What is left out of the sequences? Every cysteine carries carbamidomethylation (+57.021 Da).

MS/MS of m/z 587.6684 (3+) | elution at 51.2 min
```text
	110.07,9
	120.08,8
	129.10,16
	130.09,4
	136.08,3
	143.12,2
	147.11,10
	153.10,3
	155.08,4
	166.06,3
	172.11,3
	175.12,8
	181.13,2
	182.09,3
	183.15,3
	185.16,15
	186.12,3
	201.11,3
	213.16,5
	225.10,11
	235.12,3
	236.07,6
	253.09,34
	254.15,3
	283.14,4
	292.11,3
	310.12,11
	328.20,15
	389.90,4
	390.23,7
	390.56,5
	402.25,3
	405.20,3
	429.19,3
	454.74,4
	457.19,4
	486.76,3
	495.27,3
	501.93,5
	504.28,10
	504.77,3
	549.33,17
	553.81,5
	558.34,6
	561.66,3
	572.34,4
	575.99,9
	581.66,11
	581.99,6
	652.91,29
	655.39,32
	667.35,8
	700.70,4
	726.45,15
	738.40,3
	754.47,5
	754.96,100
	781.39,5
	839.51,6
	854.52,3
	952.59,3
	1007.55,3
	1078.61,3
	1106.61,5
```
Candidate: DHGFPVRVVVPGVVGAR (99%)
Elemental formula: C80H129N25O20
Theoretical neutral mass: 1759.9846 Da
Mass error: -0.7 ppm
Intensity explained: 68%
Observed mass: 1759.983 Da
Interpreted peaks:
```text
	110.07,9 [imm H]
	120.08,8 [imm F]
	129.10,16 [unassigned]
	130.09,4 [unassigned]
	136.08,3 [unassigned]
	143.12,2 [unassigned]
	147.11,10 [unassigned]
	153.10,3 [unassigned]
	155.08,4 [internal PG]
	166.06,3 [unassigned]
	172.11,3 [unassigned]
	175.12,8 [y1]
	181.13,2 [unassigned]
	182.09,3 [unassigned]
	183.15,3 [unassigned]
	185.16,15 [unassigned]
	186.12,3 [unassigned]
	201.11,3 [unassigned]
	213.16,5 [unassigned]
	225.10,11 [a2]
	235.12,3 [unassigned]
	236.07,6 [unassigned]
	253.09,34 [b2]
	254.15,3 [internal VPG]
	283.14,4 [unassigned]
	292.11,3 [b3-H2O]
	310.12,11 [b3]
	328.20,15 [y7^2]
	389.90,4 [unassigned]
	390.23,7 [unassigned]
	390.56,5 [unassigned]
	402.25,3 [y4]
	405.20,3 [b7^2]
	429.19,3 [a4]
	454.74,4 [b8^2]
	457.19,4 [b4]
	486.76,3 [unassigned]
	495.27,3 [b9-H2O^2]
	501.93,5 [unassigned]
	504.28,10 [b9^2]
	504.77,3 [unassigned]
	549.33,17 [y16^3]
	553.81,5 [b10^2]
	558.34,6 [y6]
	561.66,3 [unassigned]
	572.34,4 [unassigned]
	575.99,9 [unassigned]
	581.66,11 [p-H2O^3]
	581.99,6 [p-NH3^3]
	652.91,29 [y13^2]
	655.39,32 [y7]
	667.35,8 [unassigned]
	700.70,4 [unassigned]
	726.45,15 [y14^2]
	738.40,3 [unassigned]
	754.47,5 [unassigned]
	754.96,100 [y15^2]
	781.39,5 [unassigned]
	839.51,6 [unassigned]
	854.52,3 [unassigned]
	952.59,3 [y10]
	1007.55,3 [b9]
	1078.61,3 [a10]
	1106.61,5 [b10]
```

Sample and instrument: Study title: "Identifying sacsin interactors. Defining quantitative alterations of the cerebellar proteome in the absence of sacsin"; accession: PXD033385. The study's record names Homo sapiens and Mus musculus. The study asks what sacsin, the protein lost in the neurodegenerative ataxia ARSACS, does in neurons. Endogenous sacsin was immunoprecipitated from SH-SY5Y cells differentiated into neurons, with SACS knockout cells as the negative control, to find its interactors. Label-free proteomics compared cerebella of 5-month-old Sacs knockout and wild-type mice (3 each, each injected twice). Experimental condition: strain: C57BL/6; material: cerebellum; genotype: Sacs knockout; extract: whole tissue lysate (8 M urea); method: Orbitrap Exploris 480. The protease used was trypsin. Precursor fragmentation: HCD.